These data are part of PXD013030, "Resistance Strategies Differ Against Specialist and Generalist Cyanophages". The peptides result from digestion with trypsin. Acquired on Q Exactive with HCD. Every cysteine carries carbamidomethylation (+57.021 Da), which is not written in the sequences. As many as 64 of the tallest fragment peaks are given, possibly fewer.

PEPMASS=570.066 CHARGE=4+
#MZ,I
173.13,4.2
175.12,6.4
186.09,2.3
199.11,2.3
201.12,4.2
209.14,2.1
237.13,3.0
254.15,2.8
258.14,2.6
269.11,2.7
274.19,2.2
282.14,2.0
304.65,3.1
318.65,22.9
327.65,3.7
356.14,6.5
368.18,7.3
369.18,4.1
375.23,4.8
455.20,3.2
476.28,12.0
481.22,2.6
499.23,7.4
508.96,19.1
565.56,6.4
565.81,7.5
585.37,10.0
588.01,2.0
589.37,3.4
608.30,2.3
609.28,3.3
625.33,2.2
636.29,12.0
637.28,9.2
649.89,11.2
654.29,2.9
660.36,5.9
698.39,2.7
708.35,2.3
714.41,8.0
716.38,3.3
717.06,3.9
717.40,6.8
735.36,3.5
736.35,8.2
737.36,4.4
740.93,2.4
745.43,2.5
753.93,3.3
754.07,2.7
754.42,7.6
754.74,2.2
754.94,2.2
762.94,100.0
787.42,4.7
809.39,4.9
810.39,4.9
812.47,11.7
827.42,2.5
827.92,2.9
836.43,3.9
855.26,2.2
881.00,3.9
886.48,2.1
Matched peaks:
175.12: y1 +R
274.19: y2 +V
375.23: y3 +T
476.28: y4 +T
589.37: y5 +L
585.37: y10^2+
649.89: y11^2+ +E
714.41: y12^2+ +E
762.94: y13^2+ +P
508.96: y13^3+
812.47: y14^2+ +V
881.00: y15^2+ +H
660.36: y17^3+ +SM
717.06: y19^3+ +GL
186.09: b2 +QG
327.65: b6^2+
282.14: b3-NH3
369.18: b4-NH3
499.23: b5-H2O
636.29: b6-H2O
637.28: b6-NH3
318.65: b6-H2O^2+
735.36: b7-H2O
736.35: b7-NH3
368.18: b7-H2O^2+
836.43: b15-NH3^2+
565.56: parent-H2O^4+
565.81: parent-NH3^4+
173.13: internal-LS-CO
199.11: internal-PT
201.12: internal-LS
209.14: internal-HV-CO
237.13: internal-HV
258.14: internal-GLS
269.11: internal-MH
356.14: internal-SMH
455.20: internal-SMHV
625.33: internal-PEELR
717.40: y19^3+ iso1
Call: QGLSMHVPEELRLPTLTTVR
Certainty: high, 99%
Chemical formula: C99H169N29O30S | Bond coverage: 14 of 19 | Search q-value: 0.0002 | Observed mass: 2276.235 Da